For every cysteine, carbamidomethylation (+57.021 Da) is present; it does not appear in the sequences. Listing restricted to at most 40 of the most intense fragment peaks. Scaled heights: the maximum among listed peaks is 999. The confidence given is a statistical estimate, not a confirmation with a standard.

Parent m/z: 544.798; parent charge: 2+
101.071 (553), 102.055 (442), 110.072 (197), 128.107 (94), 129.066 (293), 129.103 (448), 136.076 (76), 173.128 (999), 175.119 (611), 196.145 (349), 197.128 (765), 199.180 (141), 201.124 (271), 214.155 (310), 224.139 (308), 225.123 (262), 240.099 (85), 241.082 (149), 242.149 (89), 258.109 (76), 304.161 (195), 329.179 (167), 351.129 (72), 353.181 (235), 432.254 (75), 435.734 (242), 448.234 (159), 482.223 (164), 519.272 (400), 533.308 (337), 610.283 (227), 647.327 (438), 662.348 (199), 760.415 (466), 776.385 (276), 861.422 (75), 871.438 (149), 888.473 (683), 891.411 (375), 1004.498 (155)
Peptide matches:
1. TVQLQALCR: 0.99
Modified residues: only the fixed ones; Monoisotopic mass: 1087.5808 Da; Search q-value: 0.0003; Protein: Unconventional myosin-VIIb (MYO7B, Q6PIF6); Observed mass: 1087.581 Da
Identified fragments: 101.071 [imm(Q)], 173.128 [a2], 175.119 [y1], 201.124 [b2], 329.179 [b3], 448.234 [y3], 519.272 [y4], 647.327 [y5], 760.415 [y6], 871.438 [y7-NH3], 888.473 [y7]

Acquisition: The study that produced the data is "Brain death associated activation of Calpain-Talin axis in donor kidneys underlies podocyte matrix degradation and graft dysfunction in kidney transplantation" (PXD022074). Species: Homo sapiens. Sample details: run type: fraction series; material: kidney cortex biopsy, pooled; fraction: gel slice 05. Digestion enzyme: trypsin. The mass spectrometer was Q Exactive HF.